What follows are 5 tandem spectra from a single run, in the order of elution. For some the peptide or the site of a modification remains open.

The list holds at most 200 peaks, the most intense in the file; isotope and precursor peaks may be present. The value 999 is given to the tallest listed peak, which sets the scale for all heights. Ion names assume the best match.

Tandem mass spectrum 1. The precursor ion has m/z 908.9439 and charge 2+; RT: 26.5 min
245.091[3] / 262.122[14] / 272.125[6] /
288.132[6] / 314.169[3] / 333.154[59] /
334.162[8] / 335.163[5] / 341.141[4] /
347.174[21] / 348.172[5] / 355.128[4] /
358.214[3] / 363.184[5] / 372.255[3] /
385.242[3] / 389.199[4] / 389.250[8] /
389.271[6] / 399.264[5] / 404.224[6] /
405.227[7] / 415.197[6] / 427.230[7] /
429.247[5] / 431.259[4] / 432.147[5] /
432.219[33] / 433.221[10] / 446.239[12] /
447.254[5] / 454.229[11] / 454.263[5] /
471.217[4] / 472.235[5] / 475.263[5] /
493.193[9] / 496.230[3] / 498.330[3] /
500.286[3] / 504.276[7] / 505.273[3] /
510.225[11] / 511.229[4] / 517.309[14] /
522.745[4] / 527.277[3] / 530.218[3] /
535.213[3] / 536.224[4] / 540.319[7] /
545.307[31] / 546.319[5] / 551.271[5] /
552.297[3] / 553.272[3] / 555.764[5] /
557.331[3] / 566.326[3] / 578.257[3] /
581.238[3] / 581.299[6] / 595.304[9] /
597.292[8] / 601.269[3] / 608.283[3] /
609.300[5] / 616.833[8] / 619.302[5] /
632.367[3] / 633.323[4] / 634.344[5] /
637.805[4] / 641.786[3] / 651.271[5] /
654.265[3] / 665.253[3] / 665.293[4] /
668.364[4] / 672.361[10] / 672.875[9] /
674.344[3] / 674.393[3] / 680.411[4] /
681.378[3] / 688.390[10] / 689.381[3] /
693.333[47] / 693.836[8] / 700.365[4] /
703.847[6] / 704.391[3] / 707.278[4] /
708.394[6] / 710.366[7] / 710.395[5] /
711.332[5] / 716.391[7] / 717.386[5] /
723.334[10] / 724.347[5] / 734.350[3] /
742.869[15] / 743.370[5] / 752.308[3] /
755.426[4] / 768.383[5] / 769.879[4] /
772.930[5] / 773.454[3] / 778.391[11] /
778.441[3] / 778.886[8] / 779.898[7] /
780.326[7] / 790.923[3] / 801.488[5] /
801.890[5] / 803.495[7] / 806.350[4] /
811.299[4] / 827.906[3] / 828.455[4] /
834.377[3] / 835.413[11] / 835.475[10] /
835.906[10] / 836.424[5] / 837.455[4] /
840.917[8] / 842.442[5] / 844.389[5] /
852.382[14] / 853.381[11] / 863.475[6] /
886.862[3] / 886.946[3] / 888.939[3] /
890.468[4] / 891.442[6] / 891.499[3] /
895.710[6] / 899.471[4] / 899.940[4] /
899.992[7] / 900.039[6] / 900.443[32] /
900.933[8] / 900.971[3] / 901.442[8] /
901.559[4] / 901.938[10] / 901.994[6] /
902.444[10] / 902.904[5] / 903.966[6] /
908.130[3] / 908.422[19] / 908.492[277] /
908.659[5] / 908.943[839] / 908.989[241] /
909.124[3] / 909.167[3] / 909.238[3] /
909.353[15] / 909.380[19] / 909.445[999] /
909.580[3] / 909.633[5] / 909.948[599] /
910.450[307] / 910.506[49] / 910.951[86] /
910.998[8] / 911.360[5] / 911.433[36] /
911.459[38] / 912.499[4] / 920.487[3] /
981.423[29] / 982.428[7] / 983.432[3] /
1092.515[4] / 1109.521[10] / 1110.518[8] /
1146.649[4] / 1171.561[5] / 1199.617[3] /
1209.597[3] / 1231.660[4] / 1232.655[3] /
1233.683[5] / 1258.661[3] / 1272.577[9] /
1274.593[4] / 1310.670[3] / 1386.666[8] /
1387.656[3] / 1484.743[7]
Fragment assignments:
245.091 → b2-NH3
262.122 → b2
333.154 → b3
347.174 → y3
415.197 → b4-NH3
432.219 → b4
433.221 → b4 iso1
493.193 → y4-NH3
510.225 → y4
511.229 → y4 iso1
517.309 → a5
545.307 → b5
609.300 → y5
693.333 → y11^2
693.836 → y11^2 iso1
723.334 → y6
734.350 → y12-NH3^2
742.869 → y12^2
743.370 → y12^2 iso1
769.879 → y13-NH3^2
778.391 → y13^2
778.886 → y13^2 iso1
834.377 → y7-H2O
835.413 → y14^2
852.382 → y7
853.381 → y7 iso1
899.940 → prec-H2O^2
900.443 → prec-NH3^2
908.943 → prec^2
981.423 → y8
982.428 → y8 iso1
983.432 → y8 iso2
1092.515 → y9-NH3
1109.521 → y9
1110.518 → y9 iso1
1272.577 → y10
1484.743 → y12
Best hit: FNAVIYKEENVYGDR
Assignment confidence: 99%
Alternative assignments: none found
Precursor neutral mass: 1815.873 Da
Residues whose order the peaks leave open: G13-R15

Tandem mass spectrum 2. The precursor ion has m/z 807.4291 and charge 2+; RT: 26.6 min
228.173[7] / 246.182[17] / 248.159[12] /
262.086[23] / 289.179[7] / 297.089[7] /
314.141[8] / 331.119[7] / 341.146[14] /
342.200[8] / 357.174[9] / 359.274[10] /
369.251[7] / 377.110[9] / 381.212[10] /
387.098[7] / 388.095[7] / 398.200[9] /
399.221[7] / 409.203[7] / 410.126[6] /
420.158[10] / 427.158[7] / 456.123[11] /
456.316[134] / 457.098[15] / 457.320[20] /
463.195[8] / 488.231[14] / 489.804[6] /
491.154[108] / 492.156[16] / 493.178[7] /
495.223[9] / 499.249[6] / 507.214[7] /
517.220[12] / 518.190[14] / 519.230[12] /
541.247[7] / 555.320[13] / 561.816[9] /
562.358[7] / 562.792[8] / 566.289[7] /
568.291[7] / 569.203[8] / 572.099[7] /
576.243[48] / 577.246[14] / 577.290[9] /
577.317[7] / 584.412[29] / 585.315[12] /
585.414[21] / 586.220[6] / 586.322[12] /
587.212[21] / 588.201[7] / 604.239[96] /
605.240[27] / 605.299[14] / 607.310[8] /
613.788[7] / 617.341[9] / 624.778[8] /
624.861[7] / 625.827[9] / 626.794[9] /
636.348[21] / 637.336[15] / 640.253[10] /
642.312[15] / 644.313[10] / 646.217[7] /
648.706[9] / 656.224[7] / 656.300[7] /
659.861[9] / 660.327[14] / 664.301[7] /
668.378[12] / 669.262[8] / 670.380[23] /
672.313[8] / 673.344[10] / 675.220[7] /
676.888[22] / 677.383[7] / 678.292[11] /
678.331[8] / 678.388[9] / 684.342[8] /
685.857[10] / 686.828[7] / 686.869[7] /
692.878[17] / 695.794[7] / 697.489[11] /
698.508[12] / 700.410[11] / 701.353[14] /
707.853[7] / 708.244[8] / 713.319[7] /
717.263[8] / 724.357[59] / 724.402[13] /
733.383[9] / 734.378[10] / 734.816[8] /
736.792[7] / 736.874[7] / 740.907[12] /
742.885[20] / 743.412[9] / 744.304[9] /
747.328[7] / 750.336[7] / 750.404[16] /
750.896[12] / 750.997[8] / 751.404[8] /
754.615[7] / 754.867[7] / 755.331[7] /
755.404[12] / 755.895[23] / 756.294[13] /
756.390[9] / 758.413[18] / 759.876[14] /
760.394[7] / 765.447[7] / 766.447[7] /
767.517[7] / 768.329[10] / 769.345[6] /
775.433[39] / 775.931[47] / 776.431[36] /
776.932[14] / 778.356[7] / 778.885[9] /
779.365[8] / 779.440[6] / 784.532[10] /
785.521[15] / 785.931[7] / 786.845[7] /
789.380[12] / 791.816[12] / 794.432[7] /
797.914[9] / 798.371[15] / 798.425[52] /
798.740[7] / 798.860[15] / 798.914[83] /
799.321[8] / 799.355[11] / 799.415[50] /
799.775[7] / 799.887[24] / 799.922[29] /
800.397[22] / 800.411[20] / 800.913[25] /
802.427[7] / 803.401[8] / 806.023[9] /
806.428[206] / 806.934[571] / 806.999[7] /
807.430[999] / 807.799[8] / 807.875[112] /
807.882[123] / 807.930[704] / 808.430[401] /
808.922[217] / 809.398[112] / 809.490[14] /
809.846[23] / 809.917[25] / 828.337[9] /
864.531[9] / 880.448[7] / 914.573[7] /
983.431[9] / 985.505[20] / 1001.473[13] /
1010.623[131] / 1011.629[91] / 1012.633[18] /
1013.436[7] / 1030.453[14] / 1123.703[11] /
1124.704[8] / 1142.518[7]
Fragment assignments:
246.182 → y2
262.086 → b2
377.110 → internal M[+15.9949]ND
427.158 → b4-CH4SO
456.316 → y4
457.320 → y4 iso1
491.154 → b4
492.156 → b4 iso1
562.358 → y10^2
576.243 → a5
577.246 → a5 iso1
584.412 → y5
585.414 → y5 iso1
586.220 → b5-H2O
587.212 → b5-NH3
604.239 → b5
605.240 → b5 iso1
668.378 → y12-NH3^2
676.888 → y12^2
697.489 → y6
734.378 → b13^2
750.404 → y13^2
775.433 → prec-CH4SO^2
775.931 → prec-CH4SO^2 iso1
776.431 → prec-CH4SO^2 iso2
776.932 → prec-CH4SO^2 iso3
784.532 → y7
798.425 → prec-H2O^2
798.914 → prec-NH3^2
799.415 → prec-NH3^2 iso1
799.922 → prec-NH3^2 iso2
807.430 → prec^2
1010.623 → y9
1011.629 → y9 iso1
1012.633 → y9 iso2
1013.436 → b9-NH3
1030.453 → b9
1123.703 → y10
1124.704 → y10 iso1
Best hit: NM[+15.9949]NDLPESLKPIVK
Assignment confidence: 50%
Alternative assignments: NM[+15.9949]NDLPESIKPIVK (50%)
Precursor neutral mass: 1612.844 Da

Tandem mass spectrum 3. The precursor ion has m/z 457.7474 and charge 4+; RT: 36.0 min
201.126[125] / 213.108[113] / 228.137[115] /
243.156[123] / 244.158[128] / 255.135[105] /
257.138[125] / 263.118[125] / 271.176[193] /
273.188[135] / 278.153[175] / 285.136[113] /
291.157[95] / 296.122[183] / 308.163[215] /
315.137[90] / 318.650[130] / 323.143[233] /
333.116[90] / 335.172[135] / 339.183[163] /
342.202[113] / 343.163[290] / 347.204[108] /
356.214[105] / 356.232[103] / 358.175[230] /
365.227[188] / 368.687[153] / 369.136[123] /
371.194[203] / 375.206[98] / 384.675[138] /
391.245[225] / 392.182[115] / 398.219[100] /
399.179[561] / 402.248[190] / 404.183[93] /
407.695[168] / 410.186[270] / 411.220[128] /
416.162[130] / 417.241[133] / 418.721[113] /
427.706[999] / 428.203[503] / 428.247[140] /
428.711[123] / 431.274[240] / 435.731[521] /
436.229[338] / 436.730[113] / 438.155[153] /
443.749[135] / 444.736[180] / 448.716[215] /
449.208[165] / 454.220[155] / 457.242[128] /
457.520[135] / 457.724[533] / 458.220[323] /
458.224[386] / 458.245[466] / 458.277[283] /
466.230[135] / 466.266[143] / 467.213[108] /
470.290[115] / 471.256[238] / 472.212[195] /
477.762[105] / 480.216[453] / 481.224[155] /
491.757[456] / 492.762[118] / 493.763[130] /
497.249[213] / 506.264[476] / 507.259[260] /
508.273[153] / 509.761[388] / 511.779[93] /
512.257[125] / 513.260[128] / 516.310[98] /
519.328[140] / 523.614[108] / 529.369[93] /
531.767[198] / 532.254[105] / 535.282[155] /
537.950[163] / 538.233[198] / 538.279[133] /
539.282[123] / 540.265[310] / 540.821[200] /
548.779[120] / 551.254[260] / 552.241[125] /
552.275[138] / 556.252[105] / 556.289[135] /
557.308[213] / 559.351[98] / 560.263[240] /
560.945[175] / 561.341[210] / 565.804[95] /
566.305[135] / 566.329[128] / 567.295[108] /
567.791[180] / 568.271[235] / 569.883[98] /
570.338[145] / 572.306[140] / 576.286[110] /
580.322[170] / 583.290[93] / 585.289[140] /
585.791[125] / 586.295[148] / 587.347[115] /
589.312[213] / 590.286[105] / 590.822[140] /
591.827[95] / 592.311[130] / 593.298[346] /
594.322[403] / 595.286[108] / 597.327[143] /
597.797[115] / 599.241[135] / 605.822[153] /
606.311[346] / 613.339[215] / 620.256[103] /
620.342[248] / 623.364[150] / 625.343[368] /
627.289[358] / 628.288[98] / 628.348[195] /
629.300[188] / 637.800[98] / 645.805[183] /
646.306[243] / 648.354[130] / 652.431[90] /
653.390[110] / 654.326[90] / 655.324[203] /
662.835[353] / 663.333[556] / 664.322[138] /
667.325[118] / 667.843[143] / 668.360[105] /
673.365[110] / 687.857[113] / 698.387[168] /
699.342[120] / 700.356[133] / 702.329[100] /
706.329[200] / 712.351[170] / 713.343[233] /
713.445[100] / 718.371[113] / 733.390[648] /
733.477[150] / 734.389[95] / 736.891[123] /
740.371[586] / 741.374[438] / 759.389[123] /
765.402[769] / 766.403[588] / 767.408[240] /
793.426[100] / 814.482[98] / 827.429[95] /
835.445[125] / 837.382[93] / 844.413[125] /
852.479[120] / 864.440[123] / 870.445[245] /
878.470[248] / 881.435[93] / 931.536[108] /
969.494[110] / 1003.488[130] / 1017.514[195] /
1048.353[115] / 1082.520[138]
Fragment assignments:
228.137 → b2
278.153 → y2
356.232 → b3
391.245 → y3
435.731 → y7^2
436.229 → y7^2 iso1
436.730 → y7^2 iso2
471.256 → b4
506.264 → y4
557.308 → a5
565.804 → y9^2
567.295 → b5-H2O
568.271 → b5-NH3
572.306 → y14^3
585.289 → b5
613.339 → y10-H2O^2
698.387 → b6
733.390 → y6
734.389 → y6 iso1
736.891 → y12^2
870.445 → y7
1017.514 → y8
Best hit: LNKDNLLFHNIDLMK
Assignment confidence: 99%
Alternative assignments: none found
Precursor neutral mass: 1826.960 Da
Residues whose order the peaks leave open: N10-I11, M14-K15

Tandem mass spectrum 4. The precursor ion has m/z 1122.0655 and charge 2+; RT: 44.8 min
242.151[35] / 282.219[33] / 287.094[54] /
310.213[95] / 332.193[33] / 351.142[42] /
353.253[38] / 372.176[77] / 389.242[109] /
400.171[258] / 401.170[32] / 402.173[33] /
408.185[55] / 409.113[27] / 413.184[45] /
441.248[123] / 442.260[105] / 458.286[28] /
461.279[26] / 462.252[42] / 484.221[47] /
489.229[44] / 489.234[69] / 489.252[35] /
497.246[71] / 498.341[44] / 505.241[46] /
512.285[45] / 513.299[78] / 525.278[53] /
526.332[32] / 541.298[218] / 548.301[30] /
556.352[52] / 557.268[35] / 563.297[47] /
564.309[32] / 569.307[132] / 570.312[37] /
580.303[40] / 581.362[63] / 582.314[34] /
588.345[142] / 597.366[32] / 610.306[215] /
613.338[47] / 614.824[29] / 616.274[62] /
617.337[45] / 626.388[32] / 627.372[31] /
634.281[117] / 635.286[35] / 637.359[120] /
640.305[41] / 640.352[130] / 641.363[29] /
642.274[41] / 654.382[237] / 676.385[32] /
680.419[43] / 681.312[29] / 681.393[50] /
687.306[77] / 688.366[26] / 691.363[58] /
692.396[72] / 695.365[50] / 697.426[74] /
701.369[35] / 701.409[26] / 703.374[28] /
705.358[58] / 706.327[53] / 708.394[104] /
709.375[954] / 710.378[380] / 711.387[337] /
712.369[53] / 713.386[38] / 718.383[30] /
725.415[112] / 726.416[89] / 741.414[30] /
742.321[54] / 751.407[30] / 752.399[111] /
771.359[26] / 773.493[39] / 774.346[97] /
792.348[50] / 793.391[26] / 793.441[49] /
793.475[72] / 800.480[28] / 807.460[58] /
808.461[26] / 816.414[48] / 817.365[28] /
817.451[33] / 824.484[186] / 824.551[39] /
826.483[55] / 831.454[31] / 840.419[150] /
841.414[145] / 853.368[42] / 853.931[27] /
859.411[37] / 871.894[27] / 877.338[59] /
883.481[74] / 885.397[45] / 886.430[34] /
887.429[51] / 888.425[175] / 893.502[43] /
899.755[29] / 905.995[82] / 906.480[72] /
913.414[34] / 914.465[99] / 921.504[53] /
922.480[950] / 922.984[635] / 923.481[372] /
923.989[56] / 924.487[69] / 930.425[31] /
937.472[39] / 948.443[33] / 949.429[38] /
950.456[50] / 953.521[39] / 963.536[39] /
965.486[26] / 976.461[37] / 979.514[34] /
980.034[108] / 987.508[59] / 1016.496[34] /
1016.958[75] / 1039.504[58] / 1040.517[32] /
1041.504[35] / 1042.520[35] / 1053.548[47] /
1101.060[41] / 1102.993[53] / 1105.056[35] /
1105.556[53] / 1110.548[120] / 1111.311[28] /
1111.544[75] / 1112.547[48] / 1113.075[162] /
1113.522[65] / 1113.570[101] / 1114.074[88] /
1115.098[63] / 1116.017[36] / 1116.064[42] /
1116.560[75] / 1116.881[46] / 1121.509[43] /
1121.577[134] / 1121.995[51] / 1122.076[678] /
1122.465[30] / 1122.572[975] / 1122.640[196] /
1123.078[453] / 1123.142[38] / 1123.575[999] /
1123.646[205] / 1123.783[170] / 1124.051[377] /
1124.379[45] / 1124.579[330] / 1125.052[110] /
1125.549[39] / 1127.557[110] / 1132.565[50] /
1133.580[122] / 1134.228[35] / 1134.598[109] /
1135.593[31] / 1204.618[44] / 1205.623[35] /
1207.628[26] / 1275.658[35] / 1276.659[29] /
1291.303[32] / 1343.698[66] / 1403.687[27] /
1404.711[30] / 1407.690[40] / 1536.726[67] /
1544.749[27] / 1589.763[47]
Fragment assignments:
242.151 → b2
462.252 → y4
513.299 → a5
541.298 → b5
563.297 → y5
626.388 → a6
637.359 → b6-NH3
654.382 → b6
676.385 → y6
697.426 → a7
708.394 → b7-NH3
725.415 → b7
726.416 → b7 iso1
807.460 → b8-NH3
808.461 → b8-NH3 iso1
824.484 → b8
1110.548 → y10-NH3
1111.544 → y10-NH3 iso1
1112.547 → y10-NH3 iso2
1113.075 → prec-H2O^2
1113.570 → prec-H2O^2 iso1
1114.074 → prec-H2O^2 iso2
1122.076 → prec^2
1122.572 → prec^2 iso1
1123.078 → prec^2 iso2
1123.575 → prec^2 iso3
1127.557 → y10
1589.763 → y14
Best hit: QLADLLAVYESSYNLTDSLK
Assignment confidence: 90%
Alternative assignments: none found
Precursor neutral mass: 2242.116 Da
Residues whose order the peaks leave open: Q1-L2, A3-L5, Y9-E10, S11-N14, D17-K20

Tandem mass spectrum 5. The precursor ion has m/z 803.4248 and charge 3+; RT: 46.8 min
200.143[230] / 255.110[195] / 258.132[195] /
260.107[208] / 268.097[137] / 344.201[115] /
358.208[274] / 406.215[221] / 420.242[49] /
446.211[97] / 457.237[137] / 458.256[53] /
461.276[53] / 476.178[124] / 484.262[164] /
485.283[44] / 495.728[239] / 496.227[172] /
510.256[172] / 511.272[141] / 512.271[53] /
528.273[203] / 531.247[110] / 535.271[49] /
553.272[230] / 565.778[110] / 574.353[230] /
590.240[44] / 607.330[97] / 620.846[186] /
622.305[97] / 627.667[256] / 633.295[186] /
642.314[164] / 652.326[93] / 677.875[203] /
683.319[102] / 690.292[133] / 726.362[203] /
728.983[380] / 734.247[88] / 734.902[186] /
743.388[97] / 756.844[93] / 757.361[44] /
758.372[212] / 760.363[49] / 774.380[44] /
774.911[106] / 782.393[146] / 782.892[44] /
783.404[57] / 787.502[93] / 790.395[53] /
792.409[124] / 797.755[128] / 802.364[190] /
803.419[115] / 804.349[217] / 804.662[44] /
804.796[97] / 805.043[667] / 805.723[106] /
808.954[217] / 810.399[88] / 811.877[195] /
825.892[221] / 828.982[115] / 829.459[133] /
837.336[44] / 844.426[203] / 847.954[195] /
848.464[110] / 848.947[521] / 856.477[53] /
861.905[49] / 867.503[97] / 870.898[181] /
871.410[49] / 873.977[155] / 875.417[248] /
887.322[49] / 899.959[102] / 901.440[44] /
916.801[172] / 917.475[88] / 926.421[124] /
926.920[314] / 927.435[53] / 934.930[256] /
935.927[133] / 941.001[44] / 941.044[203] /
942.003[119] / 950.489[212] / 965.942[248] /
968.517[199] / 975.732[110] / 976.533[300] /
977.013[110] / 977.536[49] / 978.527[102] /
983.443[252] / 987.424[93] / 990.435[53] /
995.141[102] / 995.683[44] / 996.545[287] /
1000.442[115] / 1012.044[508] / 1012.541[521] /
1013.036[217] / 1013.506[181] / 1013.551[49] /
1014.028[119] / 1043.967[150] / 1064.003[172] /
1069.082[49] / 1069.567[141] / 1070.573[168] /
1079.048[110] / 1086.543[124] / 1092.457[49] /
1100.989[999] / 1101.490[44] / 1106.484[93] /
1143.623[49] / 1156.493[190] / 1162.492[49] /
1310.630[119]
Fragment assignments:
255.110 → b3-H2O
420.242 → y4
457.237 → b5
510.256 → b6-H2O
528.273 → b6
797.755 → prec-NH3^3
803.419 → prec^3
810.399 → b8-NH3
847.954 → y15^2
856.477 → y7
941.001 → y16^2
976.533 → y17^2
1012.044 → y18^2
1012.541 → y18^2 iso1
1013.036 → y18^2 iso2
1079.048 → b20-H2O^2
Best hit: GTNLAAWLDNLVLNGHLWSVSK
Assignment confidence: 90%
Alternative assignments: none found
Precursor neutral mass: 2407.253 Da
Residues whose order the peaks leave open: G1-L4, L8-G15, H16-W18, S19-K22

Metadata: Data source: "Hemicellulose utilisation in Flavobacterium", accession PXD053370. In terms of species, the sample is from Flavobacterium sp. F52. Recorded for this sample: strain: DSM2064 (UW101); material: whole cells; medium: minimal A medium with xyloglucan. Cleaved with trypsin. Mass spectrometer: Orbitrap Fusion.